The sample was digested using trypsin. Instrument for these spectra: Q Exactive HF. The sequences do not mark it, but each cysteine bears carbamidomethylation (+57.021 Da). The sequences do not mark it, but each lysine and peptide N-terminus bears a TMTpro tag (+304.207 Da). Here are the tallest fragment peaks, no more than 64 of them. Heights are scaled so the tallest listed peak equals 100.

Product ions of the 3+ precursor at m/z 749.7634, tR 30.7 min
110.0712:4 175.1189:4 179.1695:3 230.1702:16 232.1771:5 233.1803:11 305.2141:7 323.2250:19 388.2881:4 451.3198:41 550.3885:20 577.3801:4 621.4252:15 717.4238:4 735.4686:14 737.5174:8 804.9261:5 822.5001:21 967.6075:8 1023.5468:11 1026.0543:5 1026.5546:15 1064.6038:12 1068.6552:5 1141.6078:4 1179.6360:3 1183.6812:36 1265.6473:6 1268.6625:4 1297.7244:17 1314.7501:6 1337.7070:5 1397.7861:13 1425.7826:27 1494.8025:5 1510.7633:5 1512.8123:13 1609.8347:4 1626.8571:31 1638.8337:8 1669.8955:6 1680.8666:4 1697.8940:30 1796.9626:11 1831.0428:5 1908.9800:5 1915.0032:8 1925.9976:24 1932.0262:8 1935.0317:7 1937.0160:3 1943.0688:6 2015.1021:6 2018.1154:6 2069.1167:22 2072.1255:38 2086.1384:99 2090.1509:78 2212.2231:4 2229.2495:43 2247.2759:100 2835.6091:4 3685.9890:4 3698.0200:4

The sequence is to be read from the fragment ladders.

The precursor at m/z 749.7634, charge 3+, has a neutral mass of 2246.268 Da.

We read the y series from the C-terminus, starting from water plus a proton (19.018):
y1 451.3198: +432.3020 = K(+304.21)
y2 550.3885: +99.0687 = V
y3 621.4252: +71.0367 = A
y4 735.4686: +114.0434 = N
y5 822.5001: +87.0315 = S
y7 1064.6038: +242.1037 = a gap that fits N + Q (order open)
y8 1179.6360: +115.0322 = D
y? 1510.7633: +331.1273 = a stretch of undetermined residues
Taking the last y ion from MH+ leaves 736.51 = K(+304.21) with the terminal +304.21

b ladder, read from the N-terminal end, beginning with a proton (1.007):
b1 737.5174: +736.5101 = K(+304.21) with the terminal +304.21
b3 967.6075: +230.0901 = a gap that fits E + T, or M + V (order open)
b4 1068.6552: +101.0477 = T
b5 1183.6812: +115.0260 = D
b6 1297.7244: +114.0432 = N
b7 1425.7826: +128.0582 = Q
b8 1512.8123: +87.0297 = S
b9 1626.8571: +114.0448 = N
b10 1697.8940: +71.0369 = A
b11 1796.9626: +99.0686 = V
Between the last b ion and the whole peptide (MH+ - H2O): 432.30 = K(+304.21)

From these steps alone: K(230.0901 Da)TDNQSNAVK.

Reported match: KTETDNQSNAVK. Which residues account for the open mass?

230.0901 Da is TE, whose residues add up to 230.090.
The whole peptide comes to 2246.269 Da, against 2246.268 measured.

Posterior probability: 0.99
Annotation: 305.21 -> whole tag, 451.32 -> y1, 550.39 -> y2, 621.43 -> y3, 735.47 -> y4, 737.52 -> b1, 804.93 -> b9-H2O 2+, 822.50 -> y5, 967.61 -> b3, 1064.60 -> y7, 1068.66 -> b4, 1179.64 -> y8, 1183.68 -> b5, 1297.72 -> b6, 1397.79 -> a7, 1425.78 -> b7, 1494.80 -> b8-H2O, 1510.76 -> y11, 1512.81 -> b8, 1609.83 -> b9-NH3, 1626.86 -> b9, 1669.90 -> a10, 1680.87 -> b10-NH3, 1697.89 -> b10, 1796.96 -> b11, 2247.28 -> precursor